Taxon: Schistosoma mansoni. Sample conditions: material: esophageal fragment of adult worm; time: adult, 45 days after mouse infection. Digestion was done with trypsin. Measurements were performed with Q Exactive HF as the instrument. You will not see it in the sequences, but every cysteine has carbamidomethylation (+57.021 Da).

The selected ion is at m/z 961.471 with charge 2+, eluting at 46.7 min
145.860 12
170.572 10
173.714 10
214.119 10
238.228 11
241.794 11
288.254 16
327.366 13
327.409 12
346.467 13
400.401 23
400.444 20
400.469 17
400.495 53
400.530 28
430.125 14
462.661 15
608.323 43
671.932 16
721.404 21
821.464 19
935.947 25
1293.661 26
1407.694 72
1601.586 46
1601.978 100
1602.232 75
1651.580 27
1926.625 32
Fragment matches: y(6) at 608.323, y(7) at 721.404, y(12) at 1293.661, y(13) at 1407.694, b(2) at 214.119
Candidate: VNDSVNTEDNIISSSSIK
Confidence: 90%
Modified residues: none; Elemental formula: C78H132N22O34; Calculated mass: 1920.9276 Da; Bonds covered: 5 of 17; From protein: Similar to Serine-rich adhesin for platelets (A0A3Q0KQ10); Taxon: Schistosoma mansoni; Precursor neutral mass: 1920.927 Da; Residues the ladder does not order: V1-N2, D3-V5, T7-I11, S13-K18